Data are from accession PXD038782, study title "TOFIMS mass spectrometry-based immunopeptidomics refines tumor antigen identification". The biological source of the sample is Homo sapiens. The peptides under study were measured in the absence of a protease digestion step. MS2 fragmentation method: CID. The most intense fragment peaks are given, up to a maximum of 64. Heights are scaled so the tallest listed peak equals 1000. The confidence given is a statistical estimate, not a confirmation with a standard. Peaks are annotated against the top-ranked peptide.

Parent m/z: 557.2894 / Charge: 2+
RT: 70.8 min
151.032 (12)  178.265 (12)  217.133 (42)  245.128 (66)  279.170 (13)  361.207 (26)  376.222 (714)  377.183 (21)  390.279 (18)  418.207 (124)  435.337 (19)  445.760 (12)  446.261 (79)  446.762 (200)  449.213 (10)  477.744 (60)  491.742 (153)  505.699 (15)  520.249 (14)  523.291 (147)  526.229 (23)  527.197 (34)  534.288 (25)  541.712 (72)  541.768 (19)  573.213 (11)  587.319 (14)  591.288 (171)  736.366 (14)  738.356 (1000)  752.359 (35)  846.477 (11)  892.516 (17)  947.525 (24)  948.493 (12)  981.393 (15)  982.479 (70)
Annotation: {"y2+": 279.170, "y3+": 376.222, "y4+": 523.291, "b3+": 449.213, "b4+": 520.249, "b5+": 591.288, "b6+": 738.356, "b7++": 418.207, "b8+": 982.479, "b8++": 491.742, "int(FP-CO)": 217.133, "int(FP)": 245.128}
Best candidate: RYEAAFPFL
Assignment confidence: confident, 99%
Modified residues: none
Mass error: -1.1 ppm
Matched intensity: 76%
Backbone bonds with an ion: 6 of 8
Order not fixed by the main ion series: R1-E3